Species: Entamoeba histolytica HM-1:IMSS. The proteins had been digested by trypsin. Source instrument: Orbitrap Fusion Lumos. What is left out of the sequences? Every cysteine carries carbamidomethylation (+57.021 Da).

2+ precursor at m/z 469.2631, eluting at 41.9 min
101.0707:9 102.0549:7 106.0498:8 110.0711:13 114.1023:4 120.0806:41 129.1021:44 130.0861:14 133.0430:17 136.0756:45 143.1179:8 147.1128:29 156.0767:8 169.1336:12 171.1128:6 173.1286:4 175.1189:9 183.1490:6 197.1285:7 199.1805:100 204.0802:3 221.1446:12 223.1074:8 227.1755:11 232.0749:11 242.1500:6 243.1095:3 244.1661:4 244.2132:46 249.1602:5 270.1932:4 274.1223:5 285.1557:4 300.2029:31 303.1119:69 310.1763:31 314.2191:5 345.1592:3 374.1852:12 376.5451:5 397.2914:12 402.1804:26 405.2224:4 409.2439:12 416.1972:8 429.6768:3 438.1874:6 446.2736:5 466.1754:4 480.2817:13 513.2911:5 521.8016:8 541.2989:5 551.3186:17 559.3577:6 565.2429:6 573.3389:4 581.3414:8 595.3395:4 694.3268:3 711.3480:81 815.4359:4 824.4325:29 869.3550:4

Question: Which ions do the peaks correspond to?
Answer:
ion	m/z
y1+ +K	147.1128
y2+ +Y	310.1763
y3+ +V	409.2439
y4+ +A	480.2817
y5+ +A	551.3186
y6+ +C	711.3480
y7+ +I	824.4325
b2+ +II	227.1755
y1-H2O+	129.1021
y1-NH3+	130.0861
y6-NH3+	694.3268
a2+	199.1805
internal AV-CO	143.1179
internal AV	171.1128
internal CA-CO	204.0802
internal CA	232.0749
internal AAV	242.1500
internal IC	274.1223
internal CAA	303.1119
internal ICA	345.1592
internal CAAV	402.1804
internal ICAA	416.1972
C(cam) immonium	133.0430
Y immonium	136.0756

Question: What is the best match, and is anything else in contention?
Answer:
1) IICAAVYK (prob. 0.99)

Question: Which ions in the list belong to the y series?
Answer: y1, y2, y3, y4, y5, y6 and y7.

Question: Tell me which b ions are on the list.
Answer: b2.

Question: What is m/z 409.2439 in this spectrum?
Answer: The peak at m/z 409.2439 belongs to y3+, i.e. the last 3 residues (VYK), charge 1+.